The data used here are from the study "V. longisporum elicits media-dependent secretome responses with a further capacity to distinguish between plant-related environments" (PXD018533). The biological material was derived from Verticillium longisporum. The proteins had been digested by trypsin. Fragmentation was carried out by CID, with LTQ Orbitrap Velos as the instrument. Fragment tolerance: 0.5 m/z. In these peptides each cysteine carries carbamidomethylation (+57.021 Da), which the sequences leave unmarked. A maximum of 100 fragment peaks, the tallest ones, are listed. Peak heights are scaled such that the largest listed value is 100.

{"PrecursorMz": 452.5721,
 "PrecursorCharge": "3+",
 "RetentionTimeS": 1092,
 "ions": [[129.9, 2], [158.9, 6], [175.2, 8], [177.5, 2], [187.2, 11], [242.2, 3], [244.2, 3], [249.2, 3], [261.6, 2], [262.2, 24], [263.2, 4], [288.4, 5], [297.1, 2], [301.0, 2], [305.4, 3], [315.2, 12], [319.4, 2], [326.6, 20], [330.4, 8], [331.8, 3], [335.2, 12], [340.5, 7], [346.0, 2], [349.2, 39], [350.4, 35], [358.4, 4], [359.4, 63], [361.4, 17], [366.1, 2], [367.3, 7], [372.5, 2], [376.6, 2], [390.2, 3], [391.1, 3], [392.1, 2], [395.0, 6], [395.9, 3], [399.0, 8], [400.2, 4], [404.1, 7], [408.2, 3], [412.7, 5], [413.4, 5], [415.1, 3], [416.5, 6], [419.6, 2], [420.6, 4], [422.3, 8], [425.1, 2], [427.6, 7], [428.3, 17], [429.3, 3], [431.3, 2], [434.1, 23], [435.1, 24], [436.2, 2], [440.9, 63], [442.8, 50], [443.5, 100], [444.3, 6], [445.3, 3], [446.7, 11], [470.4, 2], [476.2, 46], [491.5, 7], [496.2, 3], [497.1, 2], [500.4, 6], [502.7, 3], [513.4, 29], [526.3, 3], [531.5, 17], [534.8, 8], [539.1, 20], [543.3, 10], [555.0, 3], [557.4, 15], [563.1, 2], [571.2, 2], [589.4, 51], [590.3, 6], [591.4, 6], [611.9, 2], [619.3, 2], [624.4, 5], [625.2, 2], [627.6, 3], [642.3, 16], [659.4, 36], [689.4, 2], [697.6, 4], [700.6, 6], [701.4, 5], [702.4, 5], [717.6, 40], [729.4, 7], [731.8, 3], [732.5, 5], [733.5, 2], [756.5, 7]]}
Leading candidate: RIENPSQDQLR
How sure: confident
Mods: none | Formula: C55H94N20O20 | Calculated mass: 1354.6953 Da | Error: -0.6 ppm | Share of listed intensity explained: 14% | Bonds covered: 4 of 10 | Neutral mass: 1354.694 Da | Residues whose order the peaks leave open: R1-N4, P5-S6, D8-L10
Explained peaks:
y1 175.2
b6²⁺ 349.2
p-H2O³⁺ 446.7
b4 513.4
y4 531.5
y5-NH3 642.3
y5 659.4